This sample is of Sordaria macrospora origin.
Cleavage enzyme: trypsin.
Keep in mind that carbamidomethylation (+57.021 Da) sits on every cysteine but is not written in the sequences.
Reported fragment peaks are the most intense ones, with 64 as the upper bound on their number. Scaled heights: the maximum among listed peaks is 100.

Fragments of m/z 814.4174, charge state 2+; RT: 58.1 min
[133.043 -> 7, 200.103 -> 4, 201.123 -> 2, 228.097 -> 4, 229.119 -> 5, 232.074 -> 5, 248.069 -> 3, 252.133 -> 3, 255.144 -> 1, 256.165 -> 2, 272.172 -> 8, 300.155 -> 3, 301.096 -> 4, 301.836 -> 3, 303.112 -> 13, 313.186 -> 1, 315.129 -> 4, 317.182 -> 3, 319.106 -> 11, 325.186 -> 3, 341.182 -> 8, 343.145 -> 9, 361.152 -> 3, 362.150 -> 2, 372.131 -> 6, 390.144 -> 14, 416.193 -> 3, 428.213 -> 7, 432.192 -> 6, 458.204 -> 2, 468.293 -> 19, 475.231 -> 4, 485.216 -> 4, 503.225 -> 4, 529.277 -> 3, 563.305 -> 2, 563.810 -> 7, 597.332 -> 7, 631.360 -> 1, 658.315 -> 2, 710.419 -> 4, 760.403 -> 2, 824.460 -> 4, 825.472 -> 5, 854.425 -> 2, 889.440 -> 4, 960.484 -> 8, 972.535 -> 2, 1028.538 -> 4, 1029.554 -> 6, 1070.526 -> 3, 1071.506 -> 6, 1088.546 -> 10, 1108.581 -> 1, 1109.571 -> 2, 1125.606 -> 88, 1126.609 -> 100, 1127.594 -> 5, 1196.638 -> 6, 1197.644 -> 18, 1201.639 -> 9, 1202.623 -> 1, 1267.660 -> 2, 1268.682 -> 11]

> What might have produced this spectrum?
LSCAAPGFNIEPVPR
Est. probability: 99%

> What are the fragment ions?
ion	m/z
C(cam) immonium	133.043
b(2)	201.123
y(2)-NH3	255.144
y(2)	272.172
int. SCA-H2O	301.096
int. CAA	303.112
int. SCA	319.106
b(3)-H2O	343.145
b(3)	361.152
int. SCAA	390.144
int. PGFN	416.193
b(4)	432.192
y(4)	468.293
a(5)	475.231
b(5)-H2O	485.216
b(5)	503.225
int. PGFNI	529.277
y(10)++	563.305
y(5)	597.332
int. PGFNIE	658.315
y(6)	710.419
y(7)	824.460
y(9)	1028.538
y(10)-NH3	1108.581
y(10)	1125.606
y(10) isotope	1126.609
y(11)	1196.638
y(12)	1267.660
Probable second peptide in the scan: IDAQIQAEEEEILK, charge 2, m/z 814.92; its peaks: b(2) 229.119, b(3) 300.155, b(4) 428.213, y(5) 631.360, y(6) 760.403, y(8) 960.484, y(9) 1088.546